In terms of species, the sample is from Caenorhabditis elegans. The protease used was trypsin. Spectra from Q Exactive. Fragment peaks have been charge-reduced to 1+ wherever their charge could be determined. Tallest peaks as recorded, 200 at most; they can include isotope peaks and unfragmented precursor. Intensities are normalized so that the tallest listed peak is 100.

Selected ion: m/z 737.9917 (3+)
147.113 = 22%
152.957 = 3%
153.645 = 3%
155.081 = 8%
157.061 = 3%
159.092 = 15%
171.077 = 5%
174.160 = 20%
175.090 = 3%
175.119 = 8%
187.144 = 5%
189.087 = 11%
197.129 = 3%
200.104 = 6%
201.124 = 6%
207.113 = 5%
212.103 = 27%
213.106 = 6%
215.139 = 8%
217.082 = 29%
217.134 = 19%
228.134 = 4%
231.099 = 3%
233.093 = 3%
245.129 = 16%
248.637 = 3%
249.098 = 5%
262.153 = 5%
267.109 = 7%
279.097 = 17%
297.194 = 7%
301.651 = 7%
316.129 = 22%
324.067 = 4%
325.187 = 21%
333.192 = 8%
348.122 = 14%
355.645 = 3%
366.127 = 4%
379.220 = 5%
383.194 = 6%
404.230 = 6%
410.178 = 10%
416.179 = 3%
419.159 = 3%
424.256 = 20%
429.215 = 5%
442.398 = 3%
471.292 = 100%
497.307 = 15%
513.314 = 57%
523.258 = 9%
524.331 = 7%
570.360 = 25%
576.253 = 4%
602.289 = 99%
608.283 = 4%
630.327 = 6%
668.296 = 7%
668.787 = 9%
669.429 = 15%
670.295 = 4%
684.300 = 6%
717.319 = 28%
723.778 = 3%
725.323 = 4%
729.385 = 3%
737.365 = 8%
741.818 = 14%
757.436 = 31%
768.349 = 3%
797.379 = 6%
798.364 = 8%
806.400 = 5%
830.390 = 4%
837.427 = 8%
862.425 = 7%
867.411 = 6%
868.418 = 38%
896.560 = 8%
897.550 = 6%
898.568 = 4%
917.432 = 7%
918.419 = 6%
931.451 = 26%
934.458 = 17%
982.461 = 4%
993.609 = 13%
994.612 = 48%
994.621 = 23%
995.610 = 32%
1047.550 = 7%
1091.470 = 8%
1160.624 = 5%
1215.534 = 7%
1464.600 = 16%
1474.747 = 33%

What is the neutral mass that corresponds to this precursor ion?
It is 2210.953 Da, since (m/z − 1.00728) × 3 gives that value.

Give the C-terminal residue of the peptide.
Residue: arginine (R).

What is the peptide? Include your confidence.
1. SEAQAENFPFC[Carbamidomethyl]TIDPNESR [confident, 99%]

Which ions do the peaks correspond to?
175.119 y1, 189.087 a2, 217.082 b2, 245.129 y2-NH3, 262.153 y2, 301.651 y5^2+, 416.179 b4, 602.289 y5, 668.296 y11^2+, 717.319 y6, 830.390 y7, 931.451 y8, 1091.470 y9

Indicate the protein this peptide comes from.
Obg-like ATPase 1 (ola-1, P91917), residues 44 to 62.

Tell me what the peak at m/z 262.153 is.
The signal at m/z 262.153 corresponds to y2, namely the last 2 residues (SR), charge 1+.